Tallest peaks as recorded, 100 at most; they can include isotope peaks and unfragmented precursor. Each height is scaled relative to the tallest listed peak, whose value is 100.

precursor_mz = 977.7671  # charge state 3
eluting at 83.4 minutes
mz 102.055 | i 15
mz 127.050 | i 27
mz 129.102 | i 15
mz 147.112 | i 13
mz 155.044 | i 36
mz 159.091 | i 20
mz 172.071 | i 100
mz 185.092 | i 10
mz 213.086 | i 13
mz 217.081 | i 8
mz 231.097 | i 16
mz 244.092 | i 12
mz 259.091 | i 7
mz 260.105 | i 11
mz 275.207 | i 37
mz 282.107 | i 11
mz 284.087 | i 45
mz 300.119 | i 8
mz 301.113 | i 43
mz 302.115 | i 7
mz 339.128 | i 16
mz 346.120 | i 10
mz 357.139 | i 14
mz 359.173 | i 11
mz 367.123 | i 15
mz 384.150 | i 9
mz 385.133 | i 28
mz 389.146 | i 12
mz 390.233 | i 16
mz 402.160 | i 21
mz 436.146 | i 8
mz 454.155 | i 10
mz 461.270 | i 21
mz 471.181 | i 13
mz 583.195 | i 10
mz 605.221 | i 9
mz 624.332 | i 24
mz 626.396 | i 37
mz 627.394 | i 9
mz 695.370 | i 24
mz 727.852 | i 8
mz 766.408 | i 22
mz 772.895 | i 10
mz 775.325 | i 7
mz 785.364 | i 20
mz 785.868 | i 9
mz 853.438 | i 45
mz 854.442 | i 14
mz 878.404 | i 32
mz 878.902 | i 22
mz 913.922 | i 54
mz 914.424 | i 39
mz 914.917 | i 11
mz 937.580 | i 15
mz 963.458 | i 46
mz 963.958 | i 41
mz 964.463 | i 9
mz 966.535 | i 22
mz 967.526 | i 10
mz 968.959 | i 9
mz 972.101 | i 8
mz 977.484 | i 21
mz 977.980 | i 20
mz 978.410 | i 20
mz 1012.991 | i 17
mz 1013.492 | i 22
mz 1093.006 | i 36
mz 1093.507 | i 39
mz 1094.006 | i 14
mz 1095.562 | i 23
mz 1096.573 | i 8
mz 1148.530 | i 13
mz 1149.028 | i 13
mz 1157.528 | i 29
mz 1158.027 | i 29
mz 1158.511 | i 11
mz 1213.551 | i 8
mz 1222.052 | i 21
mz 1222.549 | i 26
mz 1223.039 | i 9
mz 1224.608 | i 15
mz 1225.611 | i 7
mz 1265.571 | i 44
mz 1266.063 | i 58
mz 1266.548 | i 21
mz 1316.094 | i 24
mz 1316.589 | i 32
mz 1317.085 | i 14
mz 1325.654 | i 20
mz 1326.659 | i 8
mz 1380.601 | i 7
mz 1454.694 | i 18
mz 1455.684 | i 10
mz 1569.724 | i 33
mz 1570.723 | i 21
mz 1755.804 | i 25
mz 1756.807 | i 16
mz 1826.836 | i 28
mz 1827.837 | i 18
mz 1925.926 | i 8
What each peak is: 147.112 y1, 275.207 y2, 390.233 y3, 461.270 y4, 624.332 y5, 695.370 y6, 766.408 y7, 853.438 y8, 1095.562 y10, 1224.608 y11, 1325.654 y12, 1454.694 y13, 727.852 y13++, 1569.724 y14, 785.364 y14++, 1755.804 y15, 878.404 y15++, 1826.836 y16, 913.922 y16++, 963.458 y17++, 1012.991 y18++, 1093.006 y19++, 1157.528 y20++, 1222.052 y21++, 1265.571 y22++, 1316.094 y23++, 1380.601 y24++, 172.071 b2, 301.113 b3, 402.160 b4, 129.102 y1-H2O, 1148.530 y20-H2O++, 155.044 b2-NH3, 284.087 b3-NH3, 384.150 b4-H2O, 385.133 b4-NH3, 471.181 b5-H2O, 213.086 internal ET-H2O, 217.081 internal SE, 231.097 internal ET, 244.092 internal NE, 259.091 internal EE, 260.105 internal C[+57.0215]V, 302.115 internal WD, 359.173 internal C[+57.0215]VV, 389.146 internal EC[+57.0215]V, 102.055 imm(E), 159.091 imm(W), 785.868 y14++ isotope, 854.442 y8 isotope, 878.902 y15++ isotope, 914.424 y16++ isotope, 963.958 y17++ isotope, 964.463 y17++ 2nd isotope, 1013.492 y18++ isotope, 1093.507 y19++ isotope, 1094.006 y19++ 2nd isotope, 1096.573 y10 isotope, 1149.028 y20-H2O++ isotope, 1158.027 y20++ isotope, 1222.549 y21++ isotope, 1225.611 y11 isotope, 1266.063 y22++ isotope, 1316.589 y23++ isotope, 1317.085 y23++ 2nd isotope, 1326.659 y12 isotope, 1570.723 y14 isotope, 1756.807 y15 isotope, 1827.837 y16 isotope
Peptide matches:
#1 GNETSEEC[+57.0215]VVAWDETEELSAAYADKK (0.99)
PTMs: carbamidomethylation on C8
Monoisotopic mass: 2930.2764 Da
Share of listed intensity explained: 80%
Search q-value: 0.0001
Organism: Marchantia polymorpha
Observed mass: 2930.279 Da
Order not fixed by the main ion series: G1-N2, E17-L18

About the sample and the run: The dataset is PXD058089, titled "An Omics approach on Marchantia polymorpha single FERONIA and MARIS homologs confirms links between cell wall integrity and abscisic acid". The sample derives from Marchantia polymorpha. Experimental condition: run type: fraction series; material: thallus with rhizoids; pooled conditions: Tak-1, Tak-2, Mpfer-1, Mpmri-1; extract: strong cation exchange fractionation; fraction: SCX fraction 5. The proteins had been digested by trypsin. How were the spectra acquired? On Q Exactive Plus, using HCD.